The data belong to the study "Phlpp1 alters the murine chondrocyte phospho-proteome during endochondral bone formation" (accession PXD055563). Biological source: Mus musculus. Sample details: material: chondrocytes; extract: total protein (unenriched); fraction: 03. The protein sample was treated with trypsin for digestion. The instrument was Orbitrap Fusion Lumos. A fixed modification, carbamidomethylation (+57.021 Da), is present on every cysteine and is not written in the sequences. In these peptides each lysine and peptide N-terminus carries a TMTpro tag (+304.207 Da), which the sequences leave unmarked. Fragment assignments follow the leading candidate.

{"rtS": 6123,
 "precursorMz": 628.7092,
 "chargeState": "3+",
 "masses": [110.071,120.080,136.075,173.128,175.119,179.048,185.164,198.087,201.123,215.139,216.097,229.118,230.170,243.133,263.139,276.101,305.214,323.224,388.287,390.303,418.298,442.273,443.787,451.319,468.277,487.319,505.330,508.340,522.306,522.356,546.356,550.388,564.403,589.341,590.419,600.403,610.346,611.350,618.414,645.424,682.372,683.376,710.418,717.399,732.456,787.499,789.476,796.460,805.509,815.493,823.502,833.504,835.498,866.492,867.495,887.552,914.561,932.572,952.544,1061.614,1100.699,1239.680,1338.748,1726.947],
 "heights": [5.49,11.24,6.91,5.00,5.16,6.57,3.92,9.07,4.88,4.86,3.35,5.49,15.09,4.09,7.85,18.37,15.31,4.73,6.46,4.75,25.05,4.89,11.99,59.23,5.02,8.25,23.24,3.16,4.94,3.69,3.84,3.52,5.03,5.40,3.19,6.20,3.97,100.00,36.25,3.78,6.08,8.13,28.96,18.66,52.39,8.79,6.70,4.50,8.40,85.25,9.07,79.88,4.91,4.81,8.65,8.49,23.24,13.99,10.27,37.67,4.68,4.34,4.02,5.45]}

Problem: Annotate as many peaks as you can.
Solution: {"y2": 611.350, "b5-H2O": 815.493, "b5": 833.504, "y1": 451.319, "b4": 732.456, "b7": 1061.614, "b3": 618.414, "y3": 710.418, "b1": 418.298, "b2": 505.330, "b6-H2O": 914.561, "cleaved tag": 305.214, "b6": 932.572, "y5": 952.544, "internal NT-H2O": 198.087, "y4": 823.502, "a5": 805.509, "b2-H2O": 487.319, "b3-H2O": 600.403, "internal VE": 229.118, "internal SL-CO": 173.128, "internal SL": 201.123, "internal EL-CO": 215.139, "a1": 390.303, "internal EL": 243.133, "internal NT": 216.097, "a3": 590.419}

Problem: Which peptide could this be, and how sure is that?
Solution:
- LSLNTVELVCK, 99%

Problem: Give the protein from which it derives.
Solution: Netrin receptor UNC5C (Unc5c, O08747), residues 786 to 796.